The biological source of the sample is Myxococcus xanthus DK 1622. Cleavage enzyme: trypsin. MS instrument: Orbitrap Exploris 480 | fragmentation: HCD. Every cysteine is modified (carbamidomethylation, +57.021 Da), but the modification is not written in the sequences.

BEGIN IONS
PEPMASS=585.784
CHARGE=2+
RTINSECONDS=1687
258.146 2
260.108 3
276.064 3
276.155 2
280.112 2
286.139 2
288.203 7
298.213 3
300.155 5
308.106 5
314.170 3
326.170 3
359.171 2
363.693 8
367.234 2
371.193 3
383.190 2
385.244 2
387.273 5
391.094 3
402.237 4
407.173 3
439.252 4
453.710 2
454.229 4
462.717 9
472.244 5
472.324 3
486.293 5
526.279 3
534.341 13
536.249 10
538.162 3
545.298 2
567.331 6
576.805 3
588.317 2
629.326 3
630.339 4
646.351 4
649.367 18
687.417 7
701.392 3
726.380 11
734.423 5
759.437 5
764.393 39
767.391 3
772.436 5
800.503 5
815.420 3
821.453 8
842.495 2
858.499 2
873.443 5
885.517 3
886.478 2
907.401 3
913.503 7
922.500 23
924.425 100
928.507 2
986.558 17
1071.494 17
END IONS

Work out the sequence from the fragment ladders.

A precursor at m/z 585.784 with charge 2+ means a neutral mass of 1169.553 Da.

From a start of water plus a proton (19.018), the y ions read from the C-terminal end:
y2 288.203: +269.185 = possibly L/I + R (order not shown)
y3 387.273: +99.070 = V
y4 534.341: +147.068 = F
y5 649.367: +115.026 = D
y6 764.393: +115.026 = D
y7 924.425: +160.032 = C(+57.02)
y8 1071.494: +147.069 = F
From the last y ion to the whole peptide (MH+): 99.07 = V

The steps fix VFCDDFV{269.185}, where a mass stands for residues that they leave open.

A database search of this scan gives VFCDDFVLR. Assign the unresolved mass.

Gap 269.185 -> LR (269.185)
Its calculated mass is 1169.554 Da, and the precursor gives 1169.553.

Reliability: confident, 99%
Fragment ions: 276.064 internal CD; 280.112 internal FC-CO; 288.203 y2; 308.106 internal FC; 387.273 y3; 391.094 internal CDD; 407.173 b3; 453.710 y7-H2O++; 462.717 y7++; 534.341 y4; 536.249 y8++; 538.162 internal FCDD; 649.367 y5; 764.393 y6; 907.401 y7-NH3; 924.425 y7; 1071.494 y8